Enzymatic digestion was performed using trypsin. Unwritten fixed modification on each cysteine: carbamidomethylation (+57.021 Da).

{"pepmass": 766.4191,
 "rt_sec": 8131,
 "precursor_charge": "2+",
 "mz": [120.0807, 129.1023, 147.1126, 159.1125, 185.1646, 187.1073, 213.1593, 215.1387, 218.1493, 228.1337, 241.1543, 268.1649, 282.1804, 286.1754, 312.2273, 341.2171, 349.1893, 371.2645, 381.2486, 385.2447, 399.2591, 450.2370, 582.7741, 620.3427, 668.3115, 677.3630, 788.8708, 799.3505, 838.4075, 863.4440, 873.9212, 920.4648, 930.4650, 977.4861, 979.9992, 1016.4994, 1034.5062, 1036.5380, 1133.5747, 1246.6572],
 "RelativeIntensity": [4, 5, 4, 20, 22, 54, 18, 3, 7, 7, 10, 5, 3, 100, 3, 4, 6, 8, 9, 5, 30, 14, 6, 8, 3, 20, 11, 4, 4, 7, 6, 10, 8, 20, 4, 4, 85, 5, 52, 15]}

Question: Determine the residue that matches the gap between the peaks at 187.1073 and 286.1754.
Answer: The interval measures 99.0681 and matches valine (V), residue mass 99.0684.

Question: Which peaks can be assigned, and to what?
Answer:
129.1023  y(1)-H2O
147.1126  y(1)
159.1125  a(2)
185.1646  internal VI-CO
187.1073  b(2)
213.1593  internal VI
215.1387  internal LT
218.1493  y(2)
228.1337  internal GGL
268.1649  b(3)-H2O
286.1754  b(3)
312.2273  internal VVI
349.1893  y(3)
371.2645  a(4)
381.2486  b(4)-H2O
399.2591  b(4)
450.2370  y(4)
620.3427  y(6)
677.3630  y(7)
863.4440  y(8)
920.4648  y(9)
977.4861  y(10)
1016.4994  y(11)-H2O
1034.5062  y(11)
1133.5747  y(12)
1246.6572  y(13)

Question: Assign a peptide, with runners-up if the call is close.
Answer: SVVIVGGGWGGLTMAK (99%)